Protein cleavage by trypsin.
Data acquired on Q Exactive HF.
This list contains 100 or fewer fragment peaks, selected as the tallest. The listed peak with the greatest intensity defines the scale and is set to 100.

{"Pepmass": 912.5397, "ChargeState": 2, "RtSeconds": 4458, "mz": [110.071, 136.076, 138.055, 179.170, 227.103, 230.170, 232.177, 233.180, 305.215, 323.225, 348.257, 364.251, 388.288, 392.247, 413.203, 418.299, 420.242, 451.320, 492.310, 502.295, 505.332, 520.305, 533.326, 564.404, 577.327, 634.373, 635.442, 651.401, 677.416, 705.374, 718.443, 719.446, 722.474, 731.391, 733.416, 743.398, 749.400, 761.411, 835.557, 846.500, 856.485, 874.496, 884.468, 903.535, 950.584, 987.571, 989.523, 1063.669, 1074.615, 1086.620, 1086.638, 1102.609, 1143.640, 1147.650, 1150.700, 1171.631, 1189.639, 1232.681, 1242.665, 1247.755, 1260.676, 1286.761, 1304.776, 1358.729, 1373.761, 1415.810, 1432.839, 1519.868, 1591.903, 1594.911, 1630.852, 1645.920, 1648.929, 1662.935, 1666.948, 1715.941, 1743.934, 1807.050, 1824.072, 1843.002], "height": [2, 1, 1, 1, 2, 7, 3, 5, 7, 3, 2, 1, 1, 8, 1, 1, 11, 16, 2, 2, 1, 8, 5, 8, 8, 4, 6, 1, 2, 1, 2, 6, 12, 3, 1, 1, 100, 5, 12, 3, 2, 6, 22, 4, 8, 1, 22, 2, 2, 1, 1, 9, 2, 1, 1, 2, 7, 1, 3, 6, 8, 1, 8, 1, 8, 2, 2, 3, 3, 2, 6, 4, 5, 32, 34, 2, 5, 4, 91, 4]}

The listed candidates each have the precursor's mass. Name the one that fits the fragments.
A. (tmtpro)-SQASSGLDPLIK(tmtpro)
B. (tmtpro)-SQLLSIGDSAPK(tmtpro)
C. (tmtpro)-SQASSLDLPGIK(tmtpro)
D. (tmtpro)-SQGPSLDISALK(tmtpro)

Which one? D, (tmtpro)-SQGPSLDISALK(tmtpro). For the b and y ions, the match counts are 8 for A, 6 for B, 8 for C and 21 for D.

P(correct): 99%
Matched peaks:
- y1 +K(tmtpro), 451.320
- y2 +L, 564.404
- y3 +A, 635.442
- y4 +S, 722.474
- y5 +I, 835.557
- y6 +D, 950.584
- y7 +L, 1063.669
- y8 +S, 1150.700
- y9 +P, 1247.755
- y10 +G, 1304.776
- y11 +Q, 1432.839
- b1 +(tmtpro)-S, 392.247
- b2 +Q, 520.305
- b3 +G, 577.327
- b5 +PS, 761.411
- b6 +L, 874.496
- b7 +D, 989.523
- b8 +I, 1102.609
- b9 +S, 1189.639
- b10 +A, 1260.676
- b11 +L, 1373.761
- y10-H2O, 1286.761
- y11-NH3, 1415.810
- b2-H2O, 502.295
- b5-H2O, 743.398
- b6-H2O, 856.485
- b9-H2O, 1171.631
- b10-H2O, 1242.665
- a1, 364.251
- a2, 492.310
- a5, 733.416
- a6, 846.500
- a8, 1074.615
- a10, 1232.681
- parent-H2O++, 903.535
- parent, 1824.072
- internal PSLD, 413.203
- whole tag, 305.215